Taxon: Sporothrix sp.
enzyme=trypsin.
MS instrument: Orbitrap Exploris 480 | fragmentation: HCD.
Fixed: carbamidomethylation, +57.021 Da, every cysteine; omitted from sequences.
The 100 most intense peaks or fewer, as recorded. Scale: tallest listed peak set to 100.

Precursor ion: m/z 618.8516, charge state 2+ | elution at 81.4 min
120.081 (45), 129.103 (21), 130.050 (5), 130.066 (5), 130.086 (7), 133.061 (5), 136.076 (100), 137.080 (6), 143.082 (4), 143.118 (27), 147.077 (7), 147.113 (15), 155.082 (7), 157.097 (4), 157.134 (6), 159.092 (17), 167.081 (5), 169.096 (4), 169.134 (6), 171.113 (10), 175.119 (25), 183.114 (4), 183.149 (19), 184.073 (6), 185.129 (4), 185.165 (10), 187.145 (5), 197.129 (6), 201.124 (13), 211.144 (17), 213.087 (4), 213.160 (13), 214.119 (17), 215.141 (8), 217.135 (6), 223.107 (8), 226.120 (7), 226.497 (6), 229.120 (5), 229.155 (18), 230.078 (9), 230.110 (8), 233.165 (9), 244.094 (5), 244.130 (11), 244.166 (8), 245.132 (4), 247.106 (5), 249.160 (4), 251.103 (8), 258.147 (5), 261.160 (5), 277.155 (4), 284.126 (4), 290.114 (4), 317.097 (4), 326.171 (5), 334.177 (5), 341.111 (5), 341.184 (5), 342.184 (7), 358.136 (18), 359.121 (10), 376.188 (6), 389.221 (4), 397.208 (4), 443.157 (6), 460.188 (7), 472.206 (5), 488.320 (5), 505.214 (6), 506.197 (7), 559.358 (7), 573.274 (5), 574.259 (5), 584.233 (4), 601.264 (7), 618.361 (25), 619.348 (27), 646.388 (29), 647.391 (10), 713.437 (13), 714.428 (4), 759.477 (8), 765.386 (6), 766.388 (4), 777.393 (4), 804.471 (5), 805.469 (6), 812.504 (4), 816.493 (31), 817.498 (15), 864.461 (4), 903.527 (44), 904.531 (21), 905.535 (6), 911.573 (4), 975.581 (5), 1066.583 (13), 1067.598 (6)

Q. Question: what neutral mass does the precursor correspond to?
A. A neutral mass of 1235.689 Da follows from (m/z − 1.00728) × 2.

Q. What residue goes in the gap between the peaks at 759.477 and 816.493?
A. The difference is 57.016, which corresponds to glycine (G), residue mass 57.021.

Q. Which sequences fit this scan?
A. GLYSGLSASLLR 0.99

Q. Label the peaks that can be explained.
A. 136.08 = Imm-Y; 903.53 = y9; 816.49 = y8; 646.39 = y6; 143.12 = a2; 175.12 = y1; 904.53 = y9 isotope; 817.50 = y8 isotope; 1066.58 = y10; 171.11 = b2; 647.39 = y6 isotope; 759.48 = y7; 559.36 = y5; 905.54 = y9 2nd isotope; 137.08 = Imm-Y isotope; 334.18 = b3; 488.32 = y4; 258.15 = int. SGL

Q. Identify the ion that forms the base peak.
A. The m/z 136.076 peak is Imm-Y, meaning the immonium ion of tyrosine.